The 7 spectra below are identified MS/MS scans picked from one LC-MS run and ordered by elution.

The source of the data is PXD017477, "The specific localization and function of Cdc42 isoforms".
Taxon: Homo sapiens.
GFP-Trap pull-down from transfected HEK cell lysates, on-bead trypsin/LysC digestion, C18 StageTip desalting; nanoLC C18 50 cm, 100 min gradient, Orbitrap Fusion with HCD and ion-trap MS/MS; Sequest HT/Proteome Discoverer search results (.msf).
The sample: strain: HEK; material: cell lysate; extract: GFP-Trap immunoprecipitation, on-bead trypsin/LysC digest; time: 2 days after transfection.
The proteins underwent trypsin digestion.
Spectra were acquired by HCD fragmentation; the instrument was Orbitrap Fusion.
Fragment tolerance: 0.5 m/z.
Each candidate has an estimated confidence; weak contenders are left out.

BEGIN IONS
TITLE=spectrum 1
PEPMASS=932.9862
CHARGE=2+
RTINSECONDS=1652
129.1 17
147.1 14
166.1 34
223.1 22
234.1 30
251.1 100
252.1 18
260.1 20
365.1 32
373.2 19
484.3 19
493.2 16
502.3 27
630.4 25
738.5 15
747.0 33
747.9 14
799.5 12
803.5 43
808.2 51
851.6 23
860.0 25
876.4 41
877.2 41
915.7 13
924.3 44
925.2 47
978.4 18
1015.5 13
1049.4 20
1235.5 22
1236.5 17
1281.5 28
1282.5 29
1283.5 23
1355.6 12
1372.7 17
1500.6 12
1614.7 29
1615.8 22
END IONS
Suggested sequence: IHNQNNEQAWKEILK
Confidence: almost certain
Chemical formula: C82H129N25O25 | Theoretical neutral mass: 1863.9591 Da | Measured neutral mass: 1863.958 Da | Residues whose order the peaks leave open: N5-E7
Identified fragments: 129.1 is y_1-H2O | 147.1 is y_1 | 223.1 is a_2 | 234.1 is b_2-NH3 | 251.1 is b_2 | 260.1 is y_2 | 365.1 is b_3 | 373.2 is y_3 | 484.3 is y_4-H2O | 493.2 is b_4 | 502.3 is y_4 | 630.4 is y_5 | 747.0 is b_12^2 | 803.5 is b_13^2 | 808.2 is y_13^2 | 860.0 is b_14^2 | 876.4 is y_14^2 | 924.3 is precursor-H2O^2 | 978.4 is b_8 | 1015.5 is y_8 | 1049.4 is b_9 | 1235.5 is b_10 | 1236.5 is b_10 M+1 | 1355.6 is y_11-NH3 | 1372.7 is y_11 | 1500.6 is y_12 | 1614.7 is y_13 | 1615.8 is y_13 M+1

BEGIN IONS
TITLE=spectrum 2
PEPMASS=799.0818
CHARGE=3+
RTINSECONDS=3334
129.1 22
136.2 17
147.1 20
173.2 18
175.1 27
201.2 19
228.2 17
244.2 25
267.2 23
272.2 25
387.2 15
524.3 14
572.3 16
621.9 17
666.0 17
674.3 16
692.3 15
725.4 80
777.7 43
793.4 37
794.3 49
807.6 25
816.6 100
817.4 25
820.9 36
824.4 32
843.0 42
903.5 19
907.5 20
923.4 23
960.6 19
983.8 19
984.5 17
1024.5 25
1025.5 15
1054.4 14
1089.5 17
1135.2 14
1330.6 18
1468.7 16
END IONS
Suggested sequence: SSSGTGLSSPPLATQTVVPLQHCK
Confidence: highly likely
Measured neutral mass: 2394.224 Da
Identified fragments: 129.1 is y_1-H2O | 147.1 is y_1 | 175.1 is b_2 | 387.2 is y_3 | 725.4 is y_6 | 777.7 is b_17-H2O^2 | 793.4 is precursor-H2O^3 | 807.6 is y_15-H2O^2 | 816.6 is y_15^2 | 824.4 is y_7 | 903.5 is y_17^2 | 923.4 is y_8 | 1024.5 is y_9 | 1025.5 is y_9 M+1

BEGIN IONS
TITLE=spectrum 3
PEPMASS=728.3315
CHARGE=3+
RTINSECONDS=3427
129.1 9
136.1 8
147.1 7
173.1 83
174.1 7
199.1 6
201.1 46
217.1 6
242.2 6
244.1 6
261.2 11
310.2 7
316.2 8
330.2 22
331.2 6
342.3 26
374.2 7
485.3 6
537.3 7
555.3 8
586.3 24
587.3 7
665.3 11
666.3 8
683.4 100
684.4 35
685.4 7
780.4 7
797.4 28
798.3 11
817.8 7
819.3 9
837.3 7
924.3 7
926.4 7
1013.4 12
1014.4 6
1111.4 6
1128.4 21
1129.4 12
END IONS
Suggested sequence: SLEYCSTASIDSENPPDLNK
Confidence: highly likely
Measured neutral mass: 2181.973 Da
Identified fragments: 129.1 is y_1-H2O | 136.1 is immonium Y | 147.1 is y_1 | 173.1 is a_2 | 201.1 is b_2 | 244.1 is y_2-NH3 | 261.2 is y_2 | 330.2 is b_3 | 342.3 is y_6^2 or b_6^2 | 374.2 is y_3 | 586.3 is y_5 | 587.3 is y_5 M+1 | 683.4 is y_6 | 684.4 is y_6 M+1 | 780.4 is y_7-NH3 | 797.4 is y_7 | 798.3 is y_7 M+1 | 924.3 is b_9-H2O | 926.4 is y_8 | 1013.4 is y_9 | 1014.4 is y_9 M+1 | 1128.4 is y_10 | 1129.4 is y_10 M+1

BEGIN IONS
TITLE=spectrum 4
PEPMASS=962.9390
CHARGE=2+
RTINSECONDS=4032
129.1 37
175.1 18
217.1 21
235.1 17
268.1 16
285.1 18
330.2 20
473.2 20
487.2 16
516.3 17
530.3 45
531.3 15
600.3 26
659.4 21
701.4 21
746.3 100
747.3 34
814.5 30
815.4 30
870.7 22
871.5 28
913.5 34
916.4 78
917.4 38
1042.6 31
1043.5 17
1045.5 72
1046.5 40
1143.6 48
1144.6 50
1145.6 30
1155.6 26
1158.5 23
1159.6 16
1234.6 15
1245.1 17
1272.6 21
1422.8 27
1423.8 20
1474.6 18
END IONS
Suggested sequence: FSLCSDNLEGISEGPSNR
Confidence: highly likely
Measured neutral mass: 1923.863 Da
Identified fragments: 175.1 is y_1 | 217.1 is b_2-H2O | 235.1 is b_2 | 330.2 is b_3-H2O | 473.2 is y_4 | 530.3 is y_5 | 531.3 is y_5 M+1 | 659.4 is y_6 | 746.3 is y_7 | 747.3 is y_7 M+1 | 916.4 is y_9 | 917.4 is y_9 M+1 | 1045.5 is y_10 | 1046.5 is y_10 M+1 | 1158.5 is y_11 | 1159.6 is y_11 M+1 | 1272.6 is y_12 | 1474.6 is y_14

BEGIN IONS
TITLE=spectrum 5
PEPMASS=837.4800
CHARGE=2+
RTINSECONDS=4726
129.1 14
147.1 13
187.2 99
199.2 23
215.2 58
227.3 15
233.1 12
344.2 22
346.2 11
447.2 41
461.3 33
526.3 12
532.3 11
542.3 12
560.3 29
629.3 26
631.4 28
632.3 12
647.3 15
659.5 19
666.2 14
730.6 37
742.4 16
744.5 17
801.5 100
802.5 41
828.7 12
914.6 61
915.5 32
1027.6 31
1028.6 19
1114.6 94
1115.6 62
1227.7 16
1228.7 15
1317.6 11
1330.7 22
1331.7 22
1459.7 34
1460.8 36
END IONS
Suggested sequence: TIECISLIGLAVGKEK
Confidence: highly likely
Measured neutral mass: 1672.945 Da
Identified fragments: 129.1 is y_1-H2O | 147.1 is y_1 | 187.2 is a_2 | 215.2 is b_2 | 344.2 is b_3 | 447.2 is b_4 | 461.3 is y_4 | 532.3 is a_5 | 542.3 is b_5-H2O | 560.3 is b_5 or y_5 | 629.3 is b_6-H2O | 631.4 is y_6 | 632.3 is y_6 M+1 | 647.3 is b_6 | 666.2 is y_13^2 | 730.6 is y_14^2 | 742.4 is b_7-H2O | 744.5 is y_7 | 801.5 is y_8 | 802.5 is y_8 M+1 | 828.7 is precursor-H2O^2 | 914.6 is y_9 | 915.5 is y_9 M+1 | 1027.6 is y_10 | 1028.6 is y_10 M+1 | 1114.6 is y_11 or b_11 | 1227.7 is y_12 | 1228.7 is y_12 M+1 | 1330.7 is y_13 | 1331.7 is y_13 M+1 | 1459.7 is y_14 | 1460.8 is y_14 M+1

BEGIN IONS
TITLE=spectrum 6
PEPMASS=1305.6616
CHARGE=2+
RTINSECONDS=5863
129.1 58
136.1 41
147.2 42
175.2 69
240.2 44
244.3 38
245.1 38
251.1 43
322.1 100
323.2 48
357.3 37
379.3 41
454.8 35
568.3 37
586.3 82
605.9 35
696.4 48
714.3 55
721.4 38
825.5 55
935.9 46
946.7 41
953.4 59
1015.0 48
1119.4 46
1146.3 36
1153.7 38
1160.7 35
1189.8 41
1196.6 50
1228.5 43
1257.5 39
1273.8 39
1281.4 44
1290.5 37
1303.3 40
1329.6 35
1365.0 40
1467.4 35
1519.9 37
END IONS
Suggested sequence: KEELTSHQSQLTAFFLEALDFR
Confidence: highly likely
Chemical formula: C118H180N30O37 | Theoretical neutral mass: 2609.3126 Da | Measured neutral mass: 2609.309 Da | Residues whose order the peaks leave open: K1-H7, S9-L11, A13-D20
Identified fragments: 175.2 is y_1 | 322.1 is y_2 | 825.5 is b_7 | 953.4 is b_8 | 1228.5 is y_10 | 1281.4 is b_11 | 1329.6 is y_11

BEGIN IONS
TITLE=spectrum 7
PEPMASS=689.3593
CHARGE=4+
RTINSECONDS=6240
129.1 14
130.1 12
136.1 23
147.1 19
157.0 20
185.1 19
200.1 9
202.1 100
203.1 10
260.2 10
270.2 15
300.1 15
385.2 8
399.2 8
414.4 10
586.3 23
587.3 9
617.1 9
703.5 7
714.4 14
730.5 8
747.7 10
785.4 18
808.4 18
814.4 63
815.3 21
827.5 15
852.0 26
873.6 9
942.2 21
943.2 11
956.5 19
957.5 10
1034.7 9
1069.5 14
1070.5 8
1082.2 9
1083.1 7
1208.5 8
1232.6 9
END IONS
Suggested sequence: SNISNDQLHALLCIYLEHTESILK
Confidence: highly likely
Measured neutral mass: 2753.408 Da
Identified fragments: 129.1 is y_1-H2O | 136.1 is immonium Y | 147.1 is y_1 | 185.1 is b_2-NH3 | 202.1 is b_2 | 260.2 is y_2 | 385.2 is b_4-NH3 | 414.4 is y_7^2 | 617.1 is y_10^2 | 785.4 is y_20^3 | 814.4 is y_21^3 | 827.5 is y_7 | 852.0 is y_22^3 | 873.6 is y_15^2 | 942.2 is y_16^2 | 956.5 is y_8 | 957.5 is y_8 M+1 | 1069.5 is y_9 | 1070.5 is y_9 M+1 | 1232.6 is y_10